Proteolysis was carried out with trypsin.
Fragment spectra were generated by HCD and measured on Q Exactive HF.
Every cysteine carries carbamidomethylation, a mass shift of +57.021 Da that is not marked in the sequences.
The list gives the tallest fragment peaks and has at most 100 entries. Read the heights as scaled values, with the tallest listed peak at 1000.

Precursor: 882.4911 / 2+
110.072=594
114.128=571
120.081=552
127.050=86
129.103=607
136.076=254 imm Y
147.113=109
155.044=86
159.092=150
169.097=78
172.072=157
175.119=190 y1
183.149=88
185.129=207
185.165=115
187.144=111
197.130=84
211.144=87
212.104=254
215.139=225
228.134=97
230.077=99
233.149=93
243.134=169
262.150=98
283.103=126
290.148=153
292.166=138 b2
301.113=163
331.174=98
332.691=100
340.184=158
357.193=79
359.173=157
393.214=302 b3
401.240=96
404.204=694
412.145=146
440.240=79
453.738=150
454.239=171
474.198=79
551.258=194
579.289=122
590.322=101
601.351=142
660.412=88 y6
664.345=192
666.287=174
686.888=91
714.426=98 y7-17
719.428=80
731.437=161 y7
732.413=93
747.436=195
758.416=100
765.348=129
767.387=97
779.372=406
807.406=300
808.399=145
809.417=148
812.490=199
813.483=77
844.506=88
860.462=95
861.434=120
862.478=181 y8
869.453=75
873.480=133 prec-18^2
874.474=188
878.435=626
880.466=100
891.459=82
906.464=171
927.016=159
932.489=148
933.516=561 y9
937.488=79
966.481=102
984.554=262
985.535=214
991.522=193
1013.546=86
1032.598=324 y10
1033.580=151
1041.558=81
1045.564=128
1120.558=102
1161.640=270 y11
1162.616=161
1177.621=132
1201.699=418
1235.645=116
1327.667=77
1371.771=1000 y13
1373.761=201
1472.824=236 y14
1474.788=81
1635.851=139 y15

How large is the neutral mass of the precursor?
1762.968 Da [(m/z − 1.00728) × 2].

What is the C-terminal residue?
Arginine, written R.

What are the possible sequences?
KYTPLEVAMATVTALR
Estimated probability: 0.99

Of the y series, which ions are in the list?
y1, y6, y7, y8, y9, y10, y11, y13, y14 and y15.

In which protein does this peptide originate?
Fructose-bisphosphate aldolase B (aldob, Q8JH71), residues 243 to 258.